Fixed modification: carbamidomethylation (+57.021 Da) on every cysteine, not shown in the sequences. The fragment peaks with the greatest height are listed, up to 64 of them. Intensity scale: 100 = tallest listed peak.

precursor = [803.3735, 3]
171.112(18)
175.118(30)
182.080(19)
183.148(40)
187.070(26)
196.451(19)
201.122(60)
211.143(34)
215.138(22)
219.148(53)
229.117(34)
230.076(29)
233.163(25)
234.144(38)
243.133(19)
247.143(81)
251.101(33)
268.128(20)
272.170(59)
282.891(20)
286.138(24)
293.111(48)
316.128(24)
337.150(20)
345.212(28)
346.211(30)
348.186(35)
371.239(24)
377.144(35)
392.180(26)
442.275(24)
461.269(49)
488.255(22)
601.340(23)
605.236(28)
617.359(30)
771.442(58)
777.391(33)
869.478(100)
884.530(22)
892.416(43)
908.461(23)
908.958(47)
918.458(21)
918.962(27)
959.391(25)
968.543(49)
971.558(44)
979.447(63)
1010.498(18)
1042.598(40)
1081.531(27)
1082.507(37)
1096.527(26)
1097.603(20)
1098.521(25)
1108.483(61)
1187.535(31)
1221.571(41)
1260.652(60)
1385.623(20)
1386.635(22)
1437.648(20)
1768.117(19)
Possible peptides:
1. WETGMPSTSPIIESDCGVLNSK | confident
PTMs: only the fixed ones
Theoretical neutral mass: 2407.1036 Da
Precursor error: -2.0 ppm
Intensity explained: 25%
Backbone bonds with an ion: 11 of 21
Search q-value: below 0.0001
Source protein: Lymphocyte antigen 75 (LY75, A0A671XYD7)
Species: Sparus aurata
Precursor neutral mass: 2407.099 Da
Identified fragments: 234.144 -> y2, 268.128 -> internal-PST-H2O, 286.138 -> internal-PST, 316.128 -> b2, 348.186 -> y3, 461.269 -> y4, 605.236 -> b5, 617.359 -> y6, 777.391 -> y7, 892.416 -> y8, 959.391 -> b9-H2O, 979.447 -> y9, 1108.483 -> y10, 1187.535 -> b11, 1221.571 -> y11
Likely also present: VFVYEVGEQIAVPR [z=2] - 175.118 -> y1, 247.143 -> b2, 272.170 -> y2, 346.211 -> b3, 371.239 -> y3, 442.275 -> y4, 869.478 -> y8, 968.543 -> y9, 1260.652 -> y11

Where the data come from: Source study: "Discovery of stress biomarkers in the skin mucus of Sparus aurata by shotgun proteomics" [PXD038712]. This one is from Sparus aurata. Skin mucus diluted, solubilised with DTT/EDTA buffer, cleaned up with a 2D clean-up kit, SP3 preparation, trypsin/LysC digestion; nanoLC C18 (50 cm) on Q Exactive, positive DDA top-10 HCD. Experimental condition: material: skin mucus; treatment: hypoxia. Digestion protease: trypsin. Recorded on Q Exactive.